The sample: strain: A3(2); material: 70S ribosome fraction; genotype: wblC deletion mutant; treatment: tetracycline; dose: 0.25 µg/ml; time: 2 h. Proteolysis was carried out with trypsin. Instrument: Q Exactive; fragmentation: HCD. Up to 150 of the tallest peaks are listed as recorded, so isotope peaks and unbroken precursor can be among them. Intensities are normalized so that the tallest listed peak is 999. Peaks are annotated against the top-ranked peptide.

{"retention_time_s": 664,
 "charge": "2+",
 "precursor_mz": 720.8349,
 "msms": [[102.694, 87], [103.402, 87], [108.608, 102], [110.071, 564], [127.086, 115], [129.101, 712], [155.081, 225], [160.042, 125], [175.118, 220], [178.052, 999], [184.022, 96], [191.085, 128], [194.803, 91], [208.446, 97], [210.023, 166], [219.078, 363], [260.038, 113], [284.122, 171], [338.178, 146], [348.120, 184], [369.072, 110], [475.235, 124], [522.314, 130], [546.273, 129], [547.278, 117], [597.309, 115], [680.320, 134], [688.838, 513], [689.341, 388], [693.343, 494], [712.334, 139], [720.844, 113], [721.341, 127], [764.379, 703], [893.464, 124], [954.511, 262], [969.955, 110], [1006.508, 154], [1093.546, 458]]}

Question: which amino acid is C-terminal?
Arginine, R.

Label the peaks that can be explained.
  175.118 y1
  338.178 y2
  475.235 y3
  546.273 y4
  693.343 y5
  764.379 y6
  1006.508 y8
  1093.546 y9
  219.078 b2
  348.120 b3
  155.081 b2-CH4SO
  284.122 b3-CH4SO
  191.085 a2
  688.838 p-CH4SO²⁺
  110.071 H immonium
  689.341 p-CH4SO²⁺ M+1

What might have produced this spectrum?
M(ox)AESNKAFAHYR
Reliability: high

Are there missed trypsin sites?
Yes; the enzyme missed 1, after K6.

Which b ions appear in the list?
b2 and b3.